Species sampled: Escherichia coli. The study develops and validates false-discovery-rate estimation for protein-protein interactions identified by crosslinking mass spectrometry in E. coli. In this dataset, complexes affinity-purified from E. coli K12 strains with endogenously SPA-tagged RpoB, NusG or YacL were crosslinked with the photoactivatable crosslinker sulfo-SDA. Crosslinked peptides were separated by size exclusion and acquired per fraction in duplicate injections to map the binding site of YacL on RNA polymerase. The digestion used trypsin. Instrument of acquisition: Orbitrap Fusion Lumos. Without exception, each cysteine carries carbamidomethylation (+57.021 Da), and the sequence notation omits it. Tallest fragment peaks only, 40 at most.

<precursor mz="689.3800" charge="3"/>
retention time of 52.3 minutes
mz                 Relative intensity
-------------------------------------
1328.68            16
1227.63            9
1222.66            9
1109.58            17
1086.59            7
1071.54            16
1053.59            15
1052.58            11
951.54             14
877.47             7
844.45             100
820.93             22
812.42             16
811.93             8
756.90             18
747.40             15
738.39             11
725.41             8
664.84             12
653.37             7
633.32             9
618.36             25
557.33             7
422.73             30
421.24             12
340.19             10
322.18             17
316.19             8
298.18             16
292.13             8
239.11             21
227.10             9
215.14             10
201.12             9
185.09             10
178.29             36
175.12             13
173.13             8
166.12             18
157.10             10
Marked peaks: 175.12: y1 +R, 618.36: y6, 747.40: y7 +E, 844.45: y8 +P, 422.73: y8(2+), 157.10: b2 +GV, 1109.58: b10, 1222.66: b11 +L, 322.18: int. ELP-18, 340.19: int. ELP
Match: GVDPLKLEQELPESGVSLR
Estimated probability: 90%
PTMs: none
Calculated monoisotopic mass: 2065.1055 Da
Precursor error: +6.1 ppm
Cleavages seen: 6 of 18
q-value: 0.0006
Protein's organism: Escherichia coli